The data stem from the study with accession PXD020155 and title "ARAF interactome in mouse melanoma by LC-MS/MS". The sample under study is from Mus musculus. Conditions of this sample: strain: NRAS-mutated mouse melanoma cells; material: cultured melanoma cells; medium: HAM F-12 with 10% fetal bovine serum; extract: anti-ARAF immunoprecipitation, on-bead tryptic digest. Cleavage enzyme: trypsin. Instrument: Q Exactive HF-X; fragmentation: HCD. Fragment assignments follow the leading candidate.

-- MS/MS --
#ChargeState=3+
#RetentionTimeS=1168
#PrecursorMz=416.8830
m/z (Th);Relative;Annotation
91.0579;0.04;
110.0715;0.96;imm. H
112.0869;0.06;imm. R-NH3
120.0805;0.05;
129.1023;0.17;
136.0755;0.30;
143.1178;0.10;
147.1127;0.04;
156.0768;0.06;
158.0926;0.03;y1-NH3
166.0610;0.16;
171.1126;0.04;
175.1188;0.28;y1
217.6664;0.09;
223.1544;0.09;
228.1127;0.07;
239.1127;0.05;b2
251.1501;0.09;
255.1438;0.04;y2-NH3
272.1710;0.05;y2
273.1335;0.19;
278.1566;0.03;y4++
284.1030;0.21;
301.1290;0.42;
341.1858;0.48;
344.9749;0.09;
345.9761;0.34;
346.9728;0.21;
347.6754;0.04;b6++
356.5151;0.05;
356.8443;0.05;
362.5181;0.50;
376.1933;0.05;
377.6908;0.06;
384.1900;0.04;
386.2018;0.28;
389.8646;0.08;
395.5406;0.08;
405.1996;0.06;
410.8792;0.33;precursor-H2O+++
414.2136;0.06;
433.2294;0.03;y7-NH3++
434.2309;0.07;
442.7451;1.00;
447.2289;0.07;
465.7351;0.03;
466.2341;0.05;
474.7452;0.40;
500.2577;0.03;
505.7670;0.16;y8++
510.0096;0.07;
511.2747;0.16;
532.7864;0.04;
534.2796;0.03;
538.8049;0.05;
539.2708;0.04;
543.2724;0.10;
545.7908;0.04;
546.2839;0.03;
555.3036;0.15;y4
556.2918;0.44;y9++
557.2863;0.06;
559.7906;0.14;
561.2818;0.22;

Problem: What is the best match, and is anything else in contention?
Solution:
#1 HTQNGRPWPR [high]

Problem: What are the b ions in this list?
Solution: b2 and b6.